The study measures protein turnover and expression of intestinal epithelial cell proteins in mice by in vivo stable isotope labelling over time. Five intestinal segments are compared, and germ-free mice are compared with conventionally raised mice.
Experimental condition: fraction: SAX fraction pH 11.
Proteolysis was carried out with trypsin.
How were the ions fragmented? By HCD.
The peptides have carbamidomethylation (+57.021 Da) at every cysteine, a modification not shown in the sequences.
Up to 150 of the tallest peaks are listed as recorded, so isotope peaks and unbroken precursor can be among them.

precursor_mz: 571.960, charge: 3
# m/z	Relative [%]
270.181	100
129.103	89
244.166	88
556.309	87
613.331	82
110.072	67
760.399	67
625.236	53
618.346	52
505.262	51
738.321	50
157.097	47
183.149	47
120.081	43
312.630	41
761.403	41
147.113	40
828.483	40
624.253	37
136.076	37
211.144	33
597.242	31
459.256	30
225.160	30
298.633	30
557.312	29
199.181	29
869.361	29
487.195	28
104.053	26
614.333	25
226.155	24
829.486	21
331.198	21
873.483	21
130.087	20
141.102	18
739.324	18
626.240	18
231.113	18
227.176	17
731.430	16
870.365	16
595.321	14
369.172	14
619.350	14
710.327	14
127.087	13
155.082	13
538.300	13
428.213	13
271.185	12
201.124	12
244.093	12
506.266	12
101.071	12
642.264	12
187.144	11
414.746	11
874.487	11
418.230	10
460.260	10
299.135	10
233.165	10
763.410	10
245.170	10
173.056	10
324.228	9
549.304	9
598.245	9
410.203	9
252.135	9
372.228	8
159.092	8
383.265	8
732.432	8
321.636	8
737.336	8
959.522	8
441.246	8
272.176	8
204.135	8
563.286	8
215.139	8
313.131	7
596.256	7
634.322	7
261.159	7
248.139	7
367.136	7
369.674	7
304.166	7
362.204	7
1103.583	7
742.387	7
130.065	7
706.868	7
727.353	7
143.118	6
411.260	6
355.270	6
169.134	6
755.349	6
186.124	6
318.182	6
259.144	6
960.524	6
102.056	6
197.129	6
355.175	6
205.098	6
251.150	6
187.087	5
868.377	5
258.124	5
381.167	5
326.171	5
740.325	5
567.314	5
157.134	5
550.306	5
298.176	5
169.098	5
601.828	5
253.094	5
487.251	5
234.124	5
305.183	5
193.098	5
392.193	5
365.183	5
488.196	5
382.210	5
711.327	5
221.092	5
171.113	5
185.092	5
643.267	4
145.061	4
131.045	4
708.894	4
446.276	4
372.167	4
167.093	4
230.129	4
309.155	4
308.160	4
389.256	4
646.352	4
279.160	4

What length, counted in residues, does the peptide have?
15 amino acid residues.

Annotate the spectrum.
y1 +K at 147.113, y2 +P at 244.166, y3 +S at 331.198, y4 +S at 418.230, y5 +S at 505.262, y6 +I at 618.346, y7 +L at 731.430, y8 +P at 828.483, y8^2 at 414.746, y9 +M at 959.522, b5 at 642.264, b5^2 at 321.636, b6 +L at 755.349, y1-H2O at 129.103, y1-NH3 at 130.087, y2-H2O at 226.155, y3-H2O^2 at 157.097, y5-H2O at 487.251, b2-H2O at 258.124, b3-H2O at 372.167, b4-H2O at 487.195, b5-H2O at 624.253, b5-NH3 at 625.236, b5-H2O^2 at 312.630, b6-H2O at 737.336, b6-NH3 at 738.321, b6-H2O^2 at 369.172, b7-H2O at 868.377, b7-NH3 at 869.361, a1 at 101.071, a2 at 248.139, a6 at 727.353, int. PL-CO at 183.149, int. SP at 185.092, int. LI-CO at 199.181, int. IS at 201.124, int. PL at 211.144, int. LI at 227.176, int. HL at 251.150, int. DH at 253.094, int. PLI at 324.228, int. NDH at 367.136, int. PLIS at 411.260, imm. M at 104.053, imm. H at 110.072, imm. F at 120.081, y2 isotope at 245.170, b5-H2O^2 isotope at 313.131, b6-H2O^2 isotope at 369.674, b4-H2O isotope at 488.196, y5 isotope at 506.266, y6 isotope at 619.350, b5-NH3 isotope at 626.240, b5 isotope at 643.267, y7 isotope at 732.432, b6-NH3 isotope at 739.324, b6-NH3 2nd isotope at 740.325, y8 isotope at 829.486, b7-NH3 isotope at 870.365, y9 isotope at 960.524

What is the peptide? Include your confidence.
  QFNDHLMPLISSSPK, 99%
Another precursor seems to contribute: GVLLFGPPGTGK (2+), giving y2 at 204.135, b3 at 270.181, y3 at 305.183, y4 at 362.204, b4 at 383.265, y5 at 459.256, y6 at 556.309, y7 at 613.331, y8 at 760.399, y9 at 873.483